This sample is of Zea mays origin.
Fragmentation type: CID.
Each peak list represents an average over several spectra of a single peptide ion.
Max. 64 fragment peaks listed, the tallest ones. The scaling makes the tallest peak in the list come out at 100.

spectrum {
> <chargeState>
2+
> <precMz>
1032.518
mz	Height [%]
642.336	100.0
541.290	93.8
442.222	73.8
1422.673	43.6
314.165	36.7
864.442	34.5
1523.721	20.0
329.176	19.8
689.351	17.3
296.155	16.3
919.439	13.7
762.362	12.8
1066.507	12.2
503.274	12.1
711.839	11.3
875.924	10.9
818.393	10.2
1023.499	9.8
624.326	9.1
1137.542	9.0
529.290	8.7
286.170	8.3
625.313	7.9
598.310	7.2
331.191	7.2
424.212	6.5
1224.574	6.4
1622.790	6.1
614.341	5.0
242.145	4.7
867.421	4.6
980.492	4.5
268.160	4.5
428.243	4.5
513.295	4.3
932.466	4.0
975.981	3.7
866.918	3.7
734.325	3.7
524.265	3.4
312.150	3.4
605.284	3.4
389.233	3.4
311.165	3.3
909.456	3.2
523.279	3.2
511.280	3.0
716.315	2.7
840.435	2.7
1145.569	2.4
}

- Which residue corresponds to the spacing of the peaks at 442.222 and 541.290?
  Difference 99.068, in line with valine (V) (residue mass 99.068).

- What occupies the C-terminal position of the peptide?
  K, that is, lysine.

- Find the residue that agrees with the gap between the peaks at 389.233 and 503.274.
  Peak-to-peak difference 114.041; matches asparagine (N), residue mass 114.043.

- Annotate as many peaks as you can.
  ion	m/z
y3 +ELK	389.23
y4 +N	503.27
y5 +W	689.35
y6 +E	818.39
y7 +T	919.44
y8 +F	1066.51
y9 +A	1137.54
y10 +S	1224.57
y12 +PT	1422.67
y12(2+)	711.84
y13 +T	1523.72
y13(2+)	762.36
y14 +V	1622.79
y15(2+) +Q	875.92
y16(2+) +L	932.47
y17(2+) +S	975.98
b3 +[Acetyl]-ASL	314.17
b4 +Q	442.22
b5 +V	541.29
b6 +T	642.34
b8 +PT	840.44
b11 +SAF	1145.57
y15-H2O(2+)	866.92
b3-H2O	296.16
b4-H2O	424.21
b5-H2O	523.28
b5-NH3	524.27
b6-H2O	624.33
b6-NH3	625.31
b9-H2O	909.46
b10-H2O	980.49
a3	286.17
a5	513.30
a6	614.34
precursor-H2O(2+)	1023.50
internal LQ	242.15
internal SLQ-H2O	311.17
internal SLQ	329.18
internal SLQV	428.24
internal PTSAFT	605.28
y15-H2O(2+) iso1	867.42

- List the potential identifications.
  [Acetyl]-ASLQVTPTSAFTEWNELK (very high, 99%)

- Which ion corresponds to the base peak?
  What appears at m/z 642.336 is b6, namely the first 6 residues (ASLQVT), charge 1+.

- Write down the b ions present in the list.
  b3, b4, b5, b6, b8 and b11.